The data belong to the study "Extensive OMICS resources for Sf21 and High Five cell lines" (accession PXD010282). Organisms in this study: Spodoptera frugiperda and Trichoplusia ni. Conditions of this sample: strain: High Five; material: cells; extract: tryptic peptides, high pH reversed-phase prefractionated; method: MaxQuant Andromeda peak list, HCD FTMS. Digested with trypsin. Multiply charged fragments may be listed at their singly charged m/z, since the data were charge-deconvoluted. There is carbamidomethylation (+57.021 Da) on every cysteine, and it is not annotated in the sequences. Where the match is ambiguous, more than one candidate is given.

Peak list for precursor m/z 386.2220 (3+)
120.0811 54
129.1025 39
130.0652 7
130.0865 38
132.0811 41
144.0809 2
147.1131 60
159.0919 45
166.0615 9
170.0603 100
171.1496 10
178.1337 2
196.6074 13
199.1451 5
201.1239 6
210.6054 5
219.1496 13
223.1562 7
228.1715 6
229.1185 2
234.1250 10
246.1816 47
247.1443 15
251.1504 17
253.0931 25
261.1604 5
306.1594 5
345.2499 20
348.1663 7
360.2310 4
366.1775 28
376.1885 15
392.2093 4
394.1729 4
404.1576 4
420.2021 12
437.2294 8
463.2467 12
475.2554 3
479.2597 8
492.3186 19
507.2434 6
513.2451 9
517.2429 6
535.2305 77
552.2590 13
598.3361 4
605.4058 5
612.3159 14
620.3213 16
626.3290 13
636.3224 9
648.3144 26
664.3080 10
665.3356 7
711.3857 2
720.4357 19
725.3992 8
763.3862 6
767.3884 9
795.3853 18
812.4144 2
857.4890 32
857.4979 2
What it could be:
  WLHDLFVVK (99%)
Mods: none
Molecular formula: C58H85N13O12
Bonds covered: 7 of 8
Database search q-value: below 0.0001
Species: Trichoplusia ni
Annotation:
120.0811 54 imm. F
129.1025 39 y1-H2O
130.0652 7 unassigned
130.0865 38 y1-NH3
132.0811 41 unassigned
144.0809 2 unassigned
147.1131 60 y1
159.0919 45 imm. W
166.0615 9 unassigned
170.0603 100 unassigned
171.1496 10 unassigned
178.1337 2 unassigned
196.6074 13 unassigned
199.1451 5 unassigned
201.1239 6 unassigned
210.6054 5 unassigned
219.1496 13 unassigned
223.1562 7 unassigned
228.1715 6 y2-H2O
229.1185 2 unassigned
234.1250 10 unassigned
246.1816 47 y2
247.1443 15 unassigned
251.1504 17 unassigned
253.0931 25 unassigned
261.1604 5 unassigned
306.1594 5 unassigned
345.2499 20 y3
348.1663 7 unassigned
360.2310 4 internal-LFV
366.1775 28 internal-LHD
376.1885 15 internal-DLF
392.2093 4 unassigned
394.1729 4 unassigned
404.1576 4 unassigned
420.2021 12 unassigned
437.2294 8 b3
463.2467 12 unassigned
475.2554 3 internal-DLFV
479.2597 8 internal-LHDL
492.3186 19 y4
507.2434 6 unassigned
513.2451 9 internal-HDLF
517.2429 6 unassigned
535.2305 77 unassigned
552.2590 13 b4
598.3361 4 unassigned
605.4058 5 y5
612.3159 14 unassigned
620.3213 16 unassigned
626.3290 13 unassigned
636.3224 9 unassigned
648.3144 26 unassigned
664.3080 10 unassigned
665.3356 7 b5
711.3857 2 unassigned
720.4357 19 y6
725.3992 8 unassigned
763.3862 6 unassigned
767.3884 9 unassigned
795.3853 18 unassigned
812.4144 2 b6
857.4890 32 y7
857.4979 2 unassigned